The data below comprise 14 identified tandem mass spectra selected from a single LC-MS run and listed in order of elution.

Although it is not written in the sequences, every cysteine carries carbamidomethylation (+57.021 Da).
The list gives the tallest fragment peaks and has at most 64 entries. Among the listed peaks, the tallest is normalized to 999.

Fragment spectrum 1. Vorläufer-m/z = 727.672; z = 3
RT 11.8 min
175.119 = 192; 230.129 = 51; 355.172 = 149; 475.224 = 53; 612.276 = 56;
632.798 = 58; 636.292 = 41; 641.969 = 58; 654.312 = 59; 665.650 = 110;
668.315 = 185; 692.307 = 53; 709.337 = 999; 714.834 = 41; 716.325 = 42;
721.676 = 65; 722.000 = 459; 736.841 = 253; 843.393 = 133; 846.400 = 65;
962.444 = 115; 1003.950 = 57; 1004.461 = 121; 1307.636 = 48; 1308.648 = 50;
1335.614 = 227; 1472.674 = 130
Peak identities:
y(1) 175.119
y(4) 475.224
y(5) 612.276
y(6) 709.337
y(6)^2+ 355.172
y(7) 846.400
y(15)^2+ 843.393
y(17)^2+ 962.444
y(17)^3+ 641.969
y(18)^3+ 665.650
b(11)^2+ 632.798
b(12) 1335.614
b(12)^2+ 668.315
b(13) 1472.674
b(13)^2+ 736.841
b(18)^2+ 1003.950
y(6)-17 692.307
a(2) 230.129
prec-18^3+ 721.676
prec-17^3+ 722.000
b(18)^2+ M+1 1004.461
Match: WATHGRPTENNAHPHANDR
P(correct): 90%
Other possibilities: none close
Mods: none; Calculated monoisotopic mass: 2180.0008 Da; Share of listed intensity explained: 93%

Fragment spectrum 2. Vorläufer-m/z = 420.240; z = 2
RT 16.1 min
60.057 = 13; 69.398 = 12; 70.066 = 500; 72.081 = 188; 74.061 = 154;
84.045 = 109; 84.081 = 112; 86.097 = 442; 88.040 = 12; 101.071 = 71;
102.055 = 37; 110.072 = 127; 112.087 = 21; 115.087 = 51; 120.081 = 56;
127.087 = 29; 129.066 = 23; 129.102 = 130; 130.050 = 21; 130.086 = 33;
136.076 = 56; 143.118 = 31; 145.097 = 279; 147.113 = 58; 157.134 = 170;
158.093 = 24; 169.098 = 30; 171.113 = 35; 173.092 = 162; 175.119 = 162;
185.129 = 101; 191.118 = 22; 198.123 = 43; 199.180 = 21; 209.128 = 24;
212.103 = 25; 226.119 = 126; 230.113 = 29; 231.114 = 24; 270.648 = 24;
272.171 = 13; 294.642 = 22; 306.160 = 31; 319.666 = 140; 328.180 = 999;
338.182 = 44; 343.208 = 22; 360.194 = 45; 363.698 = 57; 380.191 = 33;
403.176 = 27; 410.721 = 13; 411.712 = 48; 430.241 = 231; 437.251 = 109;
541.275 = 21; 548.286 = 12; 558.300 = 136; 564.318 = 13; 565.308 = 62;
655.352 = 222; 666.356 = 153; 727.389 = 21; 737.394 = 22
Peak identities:
y(1) 175.119
y(2) 272.171
y(3) 343.208
y(4) 430.241
y(5) 558.300
y(6) 655.352
y(6)^2+ 328.180
y(7)^2+ 363.698
b(2) 185.129
y(1)-17 158.093
y(5)-17 541.275
y(5)-18^2+ 270.648
y(6)-17^2+ 319.666
a(2) 157.134
internal AP 169.098
internal PQ-28 198.123
internal PQ 226.119
Imm-P 70.066
Imm-Q-17 84.045
Imm-L/I 86.097
Imm-Q 101.071
Imm-R-17 112.087
Match: IAPQSAPR
P(correct): 99%
Other possibilities: none close
Mods: none; Calculated monoisotopic mass: 838.4661 Da; Share of listed intensity explained: 60%

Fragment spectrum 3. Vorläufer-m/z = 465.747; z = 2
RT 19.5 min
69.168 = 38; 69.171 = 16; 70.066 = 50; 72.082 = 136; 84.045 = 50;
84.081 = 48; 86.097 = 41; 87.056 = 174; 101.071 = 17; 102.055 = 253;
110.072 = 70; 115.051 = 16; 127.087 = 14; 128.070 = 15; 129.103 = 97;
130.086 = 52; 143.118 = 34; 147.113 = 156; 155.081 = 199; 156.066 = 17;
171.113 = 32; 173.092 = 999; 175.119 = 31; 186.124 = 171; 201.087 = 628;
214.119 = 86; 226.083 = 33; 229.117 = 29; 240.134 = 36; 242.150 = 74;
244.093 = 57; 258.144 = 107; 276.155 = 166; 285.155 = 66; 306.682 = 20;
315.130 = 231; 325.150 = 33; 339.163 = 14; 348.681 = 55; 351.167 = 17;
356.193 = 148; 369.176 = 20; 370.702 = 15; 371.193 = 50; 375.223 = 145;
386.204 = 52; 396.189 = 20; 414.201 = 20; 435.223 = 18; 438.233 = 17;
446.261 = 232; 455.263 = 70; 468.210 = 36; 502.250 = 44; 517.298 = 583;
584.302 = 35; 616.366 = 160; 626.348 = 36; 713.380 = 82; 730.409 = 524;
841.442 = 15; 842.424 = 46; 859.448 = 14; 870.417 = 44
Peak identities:
y(1) 147.113
y(2) 276.155
y(3) 375.223
y(4) 446.261
y(5) 517.298
y(6) 616.366
y(7) 730.409
y(8) 859.448
b(2) 201.087
b(3) 315.130
b(4) 414.201
y(1)-18 129.103
y(1)-17 130.086
y(2)-18 258.144
y(7)-17 713.380
y(8)-18 841.442
y(8)-17 842.424
b(4)-18 396.189
b(5)-17 468.210
a(2) 173.092
a(4) 386.204
internal VA-28 143.118
internal VA 171.113
internal NV-28 186.124
internal NV 214.119
internal EN-18 226.083
internal VE 229.117
internal VAA 242.150
internal EN 244.093
internal NVA 285.155
internal NVAA 356.193
internal AAVE 371.193
Imm-V 72.082
Imm-E-18 84.045
Imm-K-17 84.081
Imm-N 87.056
Imm-E 102.055
Match: AENVAAVEK
P(correct): 99%
Other possibilities: none close
Mods: none; Calculated monoisotopic mass: 929.4818 Da; Share of listed intensity explained: 85%

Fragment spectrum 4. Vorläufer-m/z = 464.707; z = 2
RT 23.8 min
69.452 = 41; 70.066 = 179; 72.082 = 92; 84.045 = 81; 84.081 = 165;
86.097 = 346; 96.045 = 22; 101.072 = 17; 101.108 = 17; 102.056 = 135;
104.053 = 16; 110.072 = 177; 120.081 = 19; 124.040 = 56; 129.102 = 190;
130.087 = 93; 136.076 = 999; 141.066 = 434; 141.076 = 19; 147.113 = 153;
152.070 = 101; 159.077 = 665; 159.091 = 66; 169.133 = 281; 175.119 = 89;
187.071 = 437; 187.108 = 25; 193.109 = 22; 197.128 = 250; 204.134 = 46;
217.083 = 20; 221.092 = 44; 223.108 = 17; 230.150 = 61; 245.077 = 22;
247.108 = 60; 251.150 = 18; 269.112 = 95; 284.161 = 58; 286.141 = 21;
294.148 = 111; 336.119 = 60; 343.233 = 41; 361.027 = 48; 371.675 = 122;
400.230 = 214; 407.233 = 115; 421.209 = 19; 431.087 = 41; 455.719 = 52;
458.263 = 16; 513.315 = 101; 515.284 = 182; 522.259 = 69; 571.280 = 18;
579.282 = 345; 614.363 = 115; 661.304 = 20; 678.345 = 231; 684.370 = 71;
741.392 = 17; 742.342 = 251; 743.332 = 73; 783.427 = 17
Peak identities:
y(1) 147.113
y(2) 294.148
y(3) 407.233
y(4) 522.259
y(5) 579.282
y(6) 742.342
y(6)^2+ 371.675
b(2) 187.071
y(1)-18 129.102
y(1)-17 130.087
y(2)-64 230.150
y(3)-64 343.233
y(4)-64 458.263
y(5)-64 515.284
y(6)-64 678.345
a(2) 159.077
internal YG 221.092
internal GDL 286.141
internal YGD 336.119
Imm-E-18 84.045
Imm-K-17 84.081
Imm-L/I 86.097
Imm-K 101.108
Imm-E 102.056
Imm-M 104.053
Imm-Y 136.076
Match: GEYGDLM(ox)K
P(correct): 99%
Other possibilities: none close
Mods: oxidation on M7; Calculated monoisotopic mass: 927.4008 Da; Share of listed intensity explained: 62%

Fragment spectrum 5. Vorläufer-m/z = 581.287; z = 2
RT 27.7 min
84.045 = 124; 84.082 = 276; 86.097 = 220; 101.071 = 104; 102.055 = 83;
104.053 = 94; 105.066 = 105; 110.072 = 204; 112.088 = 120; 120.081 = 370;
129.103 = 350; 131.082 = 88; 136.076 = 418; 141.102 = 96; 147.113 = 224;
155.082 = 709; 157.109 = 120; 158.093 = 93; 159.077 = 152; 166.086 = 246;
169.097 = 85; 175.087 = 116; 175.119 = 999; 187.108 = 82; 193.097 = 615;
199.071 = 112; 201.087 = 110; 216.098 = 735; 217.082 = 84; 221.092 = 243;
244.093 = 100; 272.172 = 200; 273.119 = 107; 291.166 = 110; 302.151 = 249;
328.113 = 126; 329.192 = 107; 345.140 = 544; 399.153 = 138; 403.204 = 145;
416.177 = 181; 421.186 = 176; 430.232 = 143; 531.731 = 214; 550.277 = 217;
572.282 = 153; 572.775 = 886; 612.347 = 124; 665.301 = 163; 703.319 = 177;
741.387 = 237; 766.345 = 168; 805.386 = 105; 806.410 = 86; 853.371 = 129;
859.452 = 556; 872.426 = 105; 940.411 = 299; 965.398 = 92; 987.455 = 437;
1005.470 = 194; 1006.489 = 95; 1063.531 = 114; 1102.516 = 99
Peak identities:
y(1) 175.119
y(3) 421.186
y(7) 805.386
y(9) 1005.470
b(6) 612.347
b(7) 741.387
b(8) 872.426
b(9) 987.455
y(1)-18 157.109
y(1)-17 158.093
y(2)-17 273.119
a(3) 329.192
prec-18^2+ 572.282
prec-17^2+ 572.775
Imm-E-18 84.045
Imm-L/I 86.097
Imm-E 102.055
Imm-M 104.053
Imm-R-17 112.088
Match: RAEALAEMDR
P(correct): 99%
Other possibilities: none close
Mods: none; Calculated monoisotopic mass: 1160.5608 Da; Share of listed intensity explained: 31%

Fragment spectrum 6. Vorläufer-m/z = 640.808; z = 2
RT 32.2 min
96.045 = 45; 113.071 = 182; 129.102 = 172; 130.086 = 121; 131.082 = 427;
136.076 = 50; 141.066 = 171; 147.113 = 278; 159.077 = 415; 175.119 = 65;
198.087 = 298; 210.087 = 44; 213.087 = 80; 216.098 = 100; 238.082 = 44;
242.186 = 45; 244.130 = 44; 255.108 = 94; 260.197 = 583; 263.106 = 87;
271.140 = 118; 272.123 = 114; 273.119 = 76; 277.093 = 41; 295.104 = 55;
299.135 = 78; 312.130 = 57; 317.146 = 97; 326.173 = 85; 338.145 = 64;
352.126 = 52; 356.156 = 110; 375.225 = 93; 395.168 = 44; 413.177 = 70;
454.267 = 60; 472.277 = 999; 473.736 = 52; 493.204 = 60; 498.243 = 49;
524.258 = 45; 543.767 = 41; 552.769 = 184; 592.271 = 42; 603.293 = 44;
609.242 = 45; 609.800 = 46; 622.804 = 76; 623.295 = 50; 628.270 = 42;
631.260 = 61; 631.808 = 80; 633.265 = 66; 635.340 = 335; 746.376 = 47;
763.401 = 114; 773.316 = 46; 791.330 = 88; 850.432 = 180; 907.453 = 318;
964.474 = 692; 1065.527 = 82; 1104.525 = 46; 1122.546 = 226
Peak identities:
y(1) 147.113
y(2) 260.197
y(3) 375.225
y(4) 472.277
y(5) 635.340
y(6) 763.401
y(7) 850.432
y(8) 907.453
y(9) 964.474
y(10) 1065.527
y(11) 1122.546
b(2) 159.077
b(3) 216.098
b(4) 317.146
y(1)-18 129.102
y(1)-17 130.086
y(2)-18 242.186
y(4)-18 454.267
y(6)-17 746.376
y(9)-18^2+ 473.736
y(10)-18^2+ 524.258
y(11)-18 1104.525
y(11)-18^2+ 552.769
y(12)-18^2+ 603.293
b(2)-18 141.066
b(3)-18 198.087
b(4)-18 299.135
b(5)-18 356.156
b(6)-18 413.177
b(8)-18 628.270
b(9)-18 791.330
a(2) 131.082
prec-18^2+ 631.808
internal PD 213.087
internal GSQ-18 255.108
internal GSQ 273.119
internal PDL 326.173
Imm-Y 136.076
Match: GTGTGGSQYPDLK
P(correct): 99%
Other possibilities: none close
Mods: none; Calculated monoisotopic mass: 1279.6044 Da; Share of listed intensity explained: 81%

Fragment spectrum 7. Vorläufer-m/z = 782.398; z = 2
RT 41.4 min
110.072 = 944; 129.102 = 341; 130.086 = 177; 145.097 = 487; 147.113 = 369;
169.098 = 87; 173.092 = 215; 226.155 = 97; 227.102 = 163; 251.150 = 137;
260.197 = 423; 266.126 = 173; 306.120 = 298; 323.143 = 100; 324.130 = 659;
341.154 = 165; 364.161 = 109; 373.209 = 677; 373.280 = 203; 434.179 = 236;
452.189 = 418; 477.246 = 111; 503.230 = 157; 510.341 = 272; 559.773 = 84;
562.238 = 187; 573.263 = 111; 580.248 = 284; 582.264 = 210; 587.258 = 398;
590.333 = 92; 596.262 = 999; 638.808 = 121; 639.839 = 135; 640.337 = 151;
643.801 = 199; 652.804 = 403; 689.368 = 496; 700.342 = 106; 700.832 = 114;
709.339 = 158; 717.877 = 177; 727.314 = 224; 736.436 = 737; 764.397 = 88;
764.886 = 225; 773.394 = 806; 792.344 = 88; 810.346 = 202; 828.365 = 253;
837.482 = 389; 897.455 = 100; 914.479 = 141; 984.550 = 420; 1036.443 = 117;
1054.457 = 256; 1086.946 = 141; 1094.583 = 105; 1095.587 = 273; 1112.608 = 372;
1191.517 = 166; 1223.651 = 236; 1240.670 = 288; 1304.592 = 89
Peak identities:
y(1) 147.113
y(2) 260.197
y(3) 373.280
y(4) 510.341
y(6) 736.436
y(7) 837.482
y(8) 984.550
y(9) 1112.608
y(10) 1240.670
y(11)^2+ 689.368
y(12)^2+ 717.877
b(3) 324.130
b(4) 452.189
b(5) 580.248
b(6) 727.314
b(6)^2+ 364.161
b(7) 828.365
b(9) 1054.457
b(10) 1191.517
b(10)^2+ 596.262
b(11) 1304.592
b(11)^2+ 652.804
b(12)^2+ 709.339
y(1)-18 129.102
y(1)-17 130.086
y(9)-17 1095.587
y(10)-17 1223.651
b(3)-18 306.120
b(4)-18 434.179
b(5)-18 562.238
b(7)-18 810.346
b(9)-18 1036.443
b(10)-18^2+ 587.258
b(11)-18^2+ 643.801
b(12)-18^2+ 700.342
b(12)-17^2+ 700.832
prec-18^2+ 773.394
internal PE 227.102
internal HI 251.150
internal HQ 266.126
internal PEHI 477.246
internal PEHIL 590.333
Imm-H 110.072
Match: EGHQQFTPEHILK
P(correct): 99%
Other possibilities: none close
Mods: none; Calculated monoisotopic mass: 1562.7841 Da; Share of listed intensity explained: 79%

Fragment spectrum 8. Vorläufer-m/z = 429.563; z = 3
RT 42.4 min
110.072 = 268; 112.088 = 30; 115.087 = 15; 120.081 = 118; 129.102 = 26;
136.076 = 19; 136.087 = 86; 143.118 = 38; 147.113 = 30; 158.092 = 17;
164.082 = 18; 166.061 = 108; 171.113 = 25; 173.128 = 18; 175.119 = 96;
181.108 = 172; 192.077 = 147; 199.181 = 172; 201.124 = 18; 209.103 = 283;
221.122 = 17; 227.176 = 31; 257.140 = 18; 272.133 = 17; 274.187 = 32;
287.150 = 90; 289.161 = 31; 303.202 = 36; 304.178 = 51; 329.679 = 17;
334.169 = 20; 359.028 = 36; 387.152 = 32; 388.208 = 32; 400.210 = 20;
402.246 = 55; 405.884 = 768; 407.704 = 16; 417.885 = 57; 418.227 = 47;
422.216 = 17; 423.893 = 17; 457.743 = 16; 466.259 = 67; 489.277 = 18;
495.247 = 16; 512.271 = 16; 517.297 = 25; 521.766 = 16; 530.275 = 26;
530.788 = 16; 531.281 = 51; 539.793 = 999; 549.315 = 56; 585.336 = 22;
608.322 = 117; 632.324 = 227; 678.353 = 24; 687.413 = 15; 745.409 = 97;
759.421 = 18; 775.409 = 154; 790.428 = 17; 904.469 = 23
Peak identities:
y(1) 175.119
y(2) 289.161
y(3) 402.246
y(4) 549.315
y(5) 678.353
y(6) 775.409
y(6)^2+ 388.208
y(7)^2+ 466.259
y(8)^2+ 539.793
y(9)^2+ 608.322
y(9)^3+ 405.884
b(2) 209.103
b(4) 512.271
y(1)-17 158.092
y(2)-17 272.133
y(7)-17^2+ 457.743
y(8)-18^2+ 530.788
y(8)-17^2+ 531.281
b(4)-17 495.247
a(2) 181.108
internal FR 304.178
internal FRPE 530.275
Imm-H 110.072
Imm-R-17 112.088
Imm-F 120.081
Match: AHFRPEFLNR
P(correct): 99%
Other possibilities: none close
Mods: none; Calculated monoisotopic mass: 1285.6680 Da; Share of listed intensity explained: 67%

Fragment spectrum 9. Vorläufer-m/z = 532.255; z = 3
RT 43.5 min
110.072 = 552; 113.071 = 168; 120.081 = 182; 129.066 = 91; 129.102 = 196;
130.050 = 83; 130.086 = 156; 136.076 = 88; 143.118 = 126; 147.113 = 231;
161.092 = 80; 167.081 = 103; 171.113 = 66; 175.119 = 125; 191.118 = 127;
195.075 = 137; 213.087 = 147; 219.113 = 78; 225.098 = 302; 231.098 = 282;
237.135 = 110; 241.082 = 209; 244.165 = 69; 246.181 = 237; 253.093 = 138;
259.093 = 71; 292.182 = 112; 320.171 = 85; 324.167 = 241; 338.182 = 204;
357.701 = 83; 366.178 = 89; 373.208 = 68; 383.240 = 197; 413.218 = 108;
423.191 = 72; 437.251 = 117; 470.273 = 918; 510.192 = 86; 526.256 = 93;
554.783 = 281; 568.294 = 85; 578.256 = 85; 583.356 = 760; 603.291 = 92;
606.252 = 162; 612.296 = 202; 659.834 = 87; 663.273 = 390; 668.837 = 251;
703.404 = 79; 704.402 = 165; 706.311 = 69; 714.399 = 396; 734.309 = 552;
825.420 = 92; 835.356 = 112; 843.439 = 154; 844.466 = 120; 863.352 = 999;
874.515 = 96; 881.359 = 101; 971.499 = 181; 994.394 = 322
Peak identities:
y(1) 147.113
y(2) 246.181
y(3) 383.240
y(4) 470.273
y(5) 583.356
y(5)^2+ 292.182
y(6) 714.399
y(6)^2+ 357.701
y(7) 843.439
y(9) 971.499
y(10)^2+ 554.783
y(11)^2+ 612.296
y(12)^2+ 668.837
b(2) 259.093
b(8) 881.359
y(1)-18 129.102
y(1)-17 130.086
y(7)-18^2+ 413.218
y(11)-18^2+ 603.291
y(12)-18^2+ 659.834
b(2)-18 241.082
b(5)-18 606.252
b(6)-18 663.273
b(7)-18 734.309
b(8)-18 863.352
b(9)-18 994.394
a(2) 231.098
prec-18^3+ 526.256
internal GA 129.066
internal SH 225.098
internal HV 237.135
internal DH 253.093
internal LSH-18 320.171
internal SHV 324.167
internal LSH 338.182
internal LDH 366.178
internal LSHV 437.251
Imm-H 110.072
Match: EELDHGAEMLSHVK
P(correct): 99%
Other possibilities: none close
Mods: none; Calculated monoisotopic mass: 1593.7457 Da; Share of listed intensity explained: 78%

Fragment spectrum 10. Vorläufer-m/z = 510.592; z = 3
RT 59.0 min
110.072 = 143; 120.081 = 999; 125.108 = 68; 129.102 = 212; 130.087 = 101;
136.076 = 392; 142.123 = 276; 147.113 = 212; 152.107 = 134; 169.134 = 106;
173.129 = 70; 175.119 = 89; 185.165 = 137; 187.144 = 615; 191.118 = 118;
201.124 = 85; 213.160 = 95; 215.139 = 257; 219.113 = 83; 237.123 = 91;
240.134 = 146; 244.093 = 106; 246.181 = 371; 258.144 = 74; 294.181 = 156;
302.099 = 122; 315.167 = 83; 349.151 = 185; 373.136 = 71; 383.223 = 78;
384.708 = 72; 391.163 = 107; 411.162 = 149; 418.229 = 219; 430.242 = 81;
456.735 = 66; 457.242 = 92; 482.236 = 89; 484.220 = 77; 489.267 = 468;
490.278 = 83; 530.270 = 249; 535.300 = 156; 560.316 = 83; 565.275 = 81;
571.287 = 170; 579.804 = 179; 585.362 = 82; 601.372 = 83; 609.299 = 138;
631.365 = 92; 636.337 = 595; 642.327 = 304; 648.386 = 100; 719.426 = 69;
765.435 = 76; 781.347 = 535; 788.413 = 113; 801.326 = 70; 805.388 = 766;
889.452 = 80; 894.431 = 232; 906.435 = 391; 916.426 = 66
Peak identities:
y(1) 147.113
y(2) 246.181
y(4) 418.229
y(5) 489.267
y(6) 636.337
b(4) 411.162
b(6) 609.299
b(8) 781.347
b(9) 894.431
y(1)-18 129.102
y(1)-17 130.087
internal AGD 244.093
internal FAGD 391.163
Imm-H 110.072
Imm-F 120.081
Match: SEGHVVGDIFAGDVK
P(correct): 99%
Other possibilities: none close
Mods: none; Calculated monoisotopic mass: 1528.7522 Da; Share of listed intensity explained: 39%

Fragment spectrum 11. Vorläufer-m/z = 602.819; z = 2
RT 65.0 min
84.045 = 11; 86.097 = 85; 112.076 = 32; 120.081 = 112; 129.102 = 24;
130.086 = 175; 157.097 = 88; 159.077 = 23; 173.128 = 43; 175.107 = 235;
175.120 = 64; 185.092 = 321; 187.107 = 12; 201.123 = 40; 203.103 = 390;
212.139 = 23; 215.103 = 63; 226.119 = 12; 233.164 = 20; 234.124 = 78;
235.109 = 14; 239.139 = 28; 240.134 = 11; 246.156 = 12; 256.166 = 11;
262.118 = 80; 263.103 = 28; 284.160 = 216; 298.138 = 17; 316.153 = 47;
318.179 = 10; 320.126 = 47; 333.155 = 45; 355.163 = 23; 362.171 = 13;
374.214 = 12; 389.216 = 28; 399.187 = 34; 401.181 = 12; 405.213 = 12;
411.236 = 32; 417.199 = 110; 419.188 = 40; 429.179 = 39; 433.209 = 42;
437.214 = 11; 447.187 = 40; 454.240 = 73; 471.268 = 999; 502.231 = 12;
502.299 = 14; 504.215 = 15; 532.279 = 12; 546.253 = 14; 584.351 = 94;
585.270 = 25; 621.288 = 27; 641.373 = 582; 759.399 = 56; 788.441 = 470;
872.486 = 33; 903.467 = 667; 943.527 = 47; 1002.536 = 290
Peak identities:
y(4) 389.216
y(5) 502.299
y(8) 759.399
y(9) 872.486
y(10) 943.527
b(2) 262.118
b(3) 333.155
y(1)-18 129.102
y(1)-17 130.086
y(2)-17 187.107
a(2) 234.124
Imm-E-18 84.045
Imm-L/I 86.097
Imm-F 120.081
Match: NFALGEALGQGK
P(correct): 90%
Other possibilities: none close
Mods: none; Calculated monoisotopic mass: 1203.6248 Da; Share of listed intensity explained: 13%

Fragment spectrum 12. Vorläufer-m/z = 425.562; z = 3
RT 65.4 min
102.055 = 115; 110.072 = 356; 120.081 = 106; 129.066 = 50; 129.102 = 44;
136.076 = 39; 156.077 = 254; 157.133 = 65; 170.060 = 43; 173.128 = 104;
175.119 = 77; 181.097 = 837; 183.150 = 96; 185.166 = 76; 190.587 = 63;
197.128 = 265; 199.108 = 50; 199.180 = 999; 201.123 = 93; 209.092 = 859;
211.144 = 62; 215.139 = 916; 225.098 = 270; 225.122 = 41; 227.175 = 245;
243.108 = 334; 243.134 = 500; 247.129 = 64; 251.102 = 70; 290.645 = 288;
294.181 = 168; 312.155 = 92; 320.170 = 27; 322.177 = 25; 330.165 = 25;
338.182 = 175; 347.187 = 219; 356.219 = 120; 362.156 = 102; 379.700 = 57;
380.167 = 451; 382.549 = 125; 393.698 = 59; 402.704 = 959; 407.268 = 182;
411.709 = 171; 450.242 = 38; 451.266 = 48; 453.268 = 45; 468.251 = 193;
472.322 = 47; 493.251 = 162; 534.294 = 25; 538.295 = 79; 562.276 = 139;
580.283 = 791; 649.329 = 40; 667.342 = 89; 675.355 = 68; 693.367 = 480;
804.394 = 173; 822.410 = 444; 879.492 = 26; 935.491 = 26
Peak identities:
y(1) 156.077
y(2) 243.108
y(3) 380.167
y(3)^2+ 190.587
y(4) 493.251
y(4)^2+ 247.129
y(5) 580.283
y(5)^2+ 290.645
y(6) 693.367
y(6)^2+ 347.187
y(7) 822.410
y(7)^2+ 411.709
y(8) 935.491
y(8)^2+ 468.251
y(10)^3+ 382.549
b(4) 453.268
y(2)-18 225.098
y(3)-18 362.156
y(5)-18 562.276
y(6)-18 675.355
y(6)-18^2+ 338.182
y(7)-18 804.394
y(7)-18^2+ 402.704
b(2)-18 209.092
b(3)-18 322.177
a(1) 102.055
a(2) 199.108
internal IS-28 173.128
internal PL-28 183.150
internal LI-28 199.180
internal IS 201.123
internal PL 211.144
internal IE-28 215.139
internal IE-18 225.122
internal LI 227.175
internal IE 243.134
internal EIS-18 312.155
internal EIS 330.165
internal LIE 356.219
internal ISLH 451.266
Imm-H 110.072
Match: EPLIEISLHSH
P(correct): 99%
Other possibilities: none close
Mods: none; Calculated monoisotopic mass: 1273.6667 Da; Share of listed intensity explained: 81%

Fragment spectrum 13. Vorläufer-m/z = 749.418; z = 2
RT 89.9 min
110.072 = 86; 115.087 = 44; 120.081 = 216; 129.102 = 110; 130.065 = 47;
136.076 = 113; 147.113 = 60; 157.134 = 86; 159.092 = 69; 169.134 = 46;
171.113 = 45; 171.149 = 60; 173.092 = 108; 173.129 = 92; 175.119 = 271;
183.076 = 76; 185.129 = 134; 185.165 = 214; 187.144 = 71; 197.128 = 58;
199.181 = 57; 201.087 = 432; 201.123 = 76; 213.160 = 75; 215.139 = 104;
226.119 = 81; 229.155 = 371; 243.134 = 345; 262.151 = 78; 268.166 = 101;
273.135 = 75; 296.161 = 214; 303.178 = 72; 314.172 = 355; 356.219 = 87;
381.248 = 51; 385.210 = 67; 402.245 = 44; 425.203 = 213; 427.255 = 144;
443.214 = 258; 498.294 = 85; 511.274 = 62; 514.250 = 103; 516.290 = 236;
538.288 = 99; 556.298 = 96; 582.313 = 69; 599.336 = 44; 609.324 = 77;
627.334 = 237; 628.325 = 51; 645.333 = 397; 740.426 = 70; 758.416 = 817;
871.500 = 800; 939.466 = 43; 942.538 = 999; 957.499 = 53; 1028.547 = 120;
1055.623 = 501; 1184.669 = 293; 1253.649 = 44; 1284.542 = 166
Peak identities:
y(1) 175.119
y(2) 303.178
y(3) 402.245
y(4) 516.290
y(5) 645.333
y(6) 758.416
y(7) 871.500
y(8) 942.538
y(9) 1055.623
y(10) 1184.669
b(2) 201.087
b(3) 314.172
b(4) 443.214
b(5) 556.298
b(6) 627.334
b(7) 740.426
b(2)-18 183.076
b(3)-18 296.161
b(4)-18 425.203
b(5)-18 538.288
b(6)-18 609.324
a(2) 173.092
a(6) 599.336
internal AL-28 157.134
internal AL 185.129
internal LE-28 215.139
internal LE 243.134
internal LEL 356.219
internal ALEL 427.255
Match: EALELAIIENVQR
P(correct): 90%
Other possibilities: EALEIAIIENVQR [5%]
The sequence fits with Ile and with Leu.
Mods: none; Calculated monoisotopic mass: 1496.8199 Da; Share of listed intensity explained: 71%

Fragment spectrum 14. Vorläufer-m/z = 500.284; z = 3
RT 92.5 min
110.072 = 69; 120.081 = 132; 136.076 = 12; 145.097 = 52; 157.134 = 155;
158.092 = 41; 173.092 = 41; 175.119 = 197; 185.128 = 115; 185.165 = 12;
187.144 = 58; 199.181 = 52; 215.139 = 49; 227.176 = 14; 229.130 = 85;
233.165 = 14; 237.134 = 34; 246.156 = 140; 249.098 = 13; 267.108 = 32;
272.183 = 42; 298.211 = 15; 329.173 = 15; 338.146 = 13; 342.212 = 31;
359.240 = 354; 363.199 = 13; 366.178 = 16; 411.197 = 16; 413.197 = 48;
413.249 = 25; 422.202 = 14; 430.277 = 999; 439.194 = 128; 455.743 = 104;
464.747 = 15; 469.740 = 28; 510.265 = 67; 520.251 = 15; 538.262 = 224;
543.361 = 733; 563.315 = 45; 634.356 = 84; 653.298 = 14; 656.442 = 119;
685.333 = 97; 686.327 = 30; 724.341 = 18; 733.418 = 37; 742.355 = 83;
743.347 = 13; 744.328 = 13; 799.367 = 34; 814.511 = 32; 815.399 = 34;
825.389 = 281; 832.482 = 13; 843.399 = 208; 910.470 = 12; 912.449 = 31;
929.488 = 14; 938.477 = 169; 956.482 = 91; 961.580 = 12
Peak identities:
y(1) 175.119
y(2) 246.156
y(3) 359.240
y(4) 430.277
y(5) 543.361
y(5)^2+ 272.183
y(6) 656.442
y(8) 814.511
y(9) 961.580
b(2) 173.092
b(4) 439.194
b(5) 538.262
b(6) 685.333
b(7) 742.355
b(8) 843.399
b(8)^2+ 422.202
b(9) 956.482
y(1)-17 158.092
y(2)-17 229.130
y(3)-17 342.212
y(4)-17 413.249
b(5)-18 520.251
b(7)-18 724.341
b(8)-18 825.389
b(8)-18^2+ 413.197
b(9)-18 938.477
b(9)-18^2+ 469.740
a(2) 145.097
a(4) 411.197
a(5) 510.265
a(8) 815.399
internal TL-28 187.144
internal LL-28 199.181
internal TL 215.139
internal LL 227.176
internal HV 237.134
internal EH-18 249.098
internal EH 267.108
internal AEH 338.146
internal EHV 366.178
Imm-H 110.072
Imm-F 120.081
Match: TAEHVFGTLLALAR
P(correct): 99%
Other possibilities: none close
Mods: none; Calculated monoisotopic mass: 1497.8304 Da; Share of listed intensity explained: 86%
Apparently also in the isolation window: AIIDAGQVVASLTSR (3+), giving b(2) 185.128, b(3) 298.211, y(3) 363.199, y(5) 563.315, y(6) 634.356, y(7) 733.418, y(8) 832.482

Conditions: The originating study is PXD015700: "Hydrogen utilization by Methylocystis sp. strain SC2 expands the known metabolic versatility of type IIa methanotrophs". The biological material was derived from Methylocystis hydrogenophila. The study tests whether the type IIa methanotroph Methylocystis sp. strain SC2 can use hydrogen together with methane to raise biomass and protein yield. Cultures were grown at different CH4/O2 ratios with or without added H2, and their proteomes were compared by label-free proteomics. Sample details: strain: SC2; material: cells. Protease for the digest: trypsin. Measurements were performed with Q Exactive as the instrument.